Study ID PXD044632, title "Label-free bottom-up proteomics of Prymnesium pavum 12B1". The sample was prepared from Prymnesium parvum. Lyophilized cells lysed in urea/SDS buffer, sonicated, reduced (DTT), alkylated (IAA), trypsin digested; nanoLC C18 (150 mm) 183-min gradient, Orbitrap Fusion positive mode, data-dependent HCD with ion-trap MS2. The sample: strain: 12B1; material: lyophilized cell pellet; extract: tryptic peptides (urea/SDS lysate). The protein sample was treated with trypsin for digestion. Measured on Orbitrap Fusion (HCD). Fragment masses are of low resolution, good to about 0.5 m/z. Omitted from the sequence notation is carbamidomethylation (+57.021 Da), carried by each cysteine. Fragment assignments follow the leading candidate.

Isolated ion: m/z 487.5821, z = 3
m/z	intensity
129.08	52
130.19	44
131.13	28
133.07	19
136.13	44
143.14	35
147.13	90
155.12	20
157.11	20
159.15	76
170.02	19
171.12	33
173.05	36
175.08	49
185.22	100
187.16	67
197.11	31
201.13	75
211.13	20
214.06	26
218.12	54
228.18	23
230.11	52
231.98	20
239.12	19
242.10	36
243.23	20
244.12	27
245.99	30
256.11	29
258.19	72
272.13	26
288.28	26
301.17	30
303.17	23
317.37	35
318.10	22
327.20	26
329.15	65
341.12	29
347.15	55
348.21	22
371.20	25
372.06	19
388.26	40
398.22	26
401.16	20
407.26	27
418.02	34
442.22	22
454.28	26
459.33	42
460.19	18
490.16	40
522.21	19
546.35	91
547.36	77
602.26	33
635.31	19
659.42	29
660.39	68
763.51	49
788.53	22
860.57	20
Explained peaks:
mz,ion
147.13,y1
218.12,y2
317.37,y3
159.15,y3++
388.26,y4
459.33,y5
546.35,y6
659.42,y7
788.53,y8
522.21,y11++
231.98,b2
347.15,b3
602.26,b6
129.08,y1-H2O
214.06,b2-H2O
329.15,b3-H2O
Top hit: ACDAALAELSAAVAK [0.99]
Mods: only the fixed ones
Calculated monoisotopic mass: 1459.7341 Da
Mass error: -6.6 ppm
Taxon: Prymnesium parvum
Neutral mass: 1459.724 Da
Stretches of unproven order: A1-C2, A5-L6